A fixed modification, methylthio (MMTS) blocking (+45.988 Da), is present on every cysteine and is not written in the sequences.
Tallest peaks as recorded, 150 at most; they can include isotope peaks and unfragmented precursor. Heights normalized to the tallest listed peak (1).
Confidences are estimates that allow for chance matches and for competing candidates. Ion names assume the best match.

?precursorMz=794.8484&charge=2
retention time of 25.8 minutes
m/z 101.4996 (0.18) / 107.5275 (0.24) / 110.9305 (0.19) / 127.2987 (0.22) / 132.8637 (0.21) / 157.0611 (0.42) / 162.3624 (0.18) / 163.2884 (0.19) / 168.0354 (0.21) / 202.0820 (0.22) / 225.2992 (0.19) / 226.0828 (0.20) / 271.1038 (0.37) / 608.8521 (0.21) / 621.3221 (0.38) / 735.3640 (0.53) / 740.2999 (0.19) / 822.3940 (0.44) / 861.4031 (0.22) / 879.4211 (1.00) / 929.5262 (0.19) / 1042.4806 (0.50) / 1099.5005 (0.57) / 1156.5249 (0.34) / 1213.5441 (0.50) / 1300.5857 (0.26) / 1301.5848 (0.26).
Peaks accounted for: 202.0820 b3 | 271.1038 b4-H2O | 621.3221 y7 | 735.3640 y9 | 822.3940 y10 | 861.4031 y11-H2O | 879.4211 y11 | 1042.4806 y12 | 1099.5005 y13 | 1156.5249 y14 | 1213.5441 y15 | 1300.5857 y16 | 1301.5848 y16 M+1
Candidate peptides:
* GGSSSGGGYGSGGGGSSSVK 0.99
Molecular formula: C61H97N21O29
Calculated mass: 1587.6761 Da
Share of listed intensity explained: 65%
Bonds covered: 10 of 19
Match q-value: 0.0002
Precursor neutral mass: 1587.682 Da
Residues whose order the peaks leave open: G1-S3, G14-K20

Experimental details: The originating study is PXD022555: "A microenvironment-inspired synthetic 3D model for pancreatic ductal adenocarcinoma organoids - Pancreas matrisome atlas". The material is from Mus musculus. ECM proteins solubilised in urea/SDS, reduced (TCEP), alkylated (MMTS), deglycosylated (PNGaseF), S-Trap trypsin digestion, C18 desalting; nano-LC C18 70 min gradient, Q Exactive HF-X data-dependent MS2, label-free quantification, repeated injections. The proteins had been digested by trypsin. Instrument for these spectra: Q Exactive HF-X.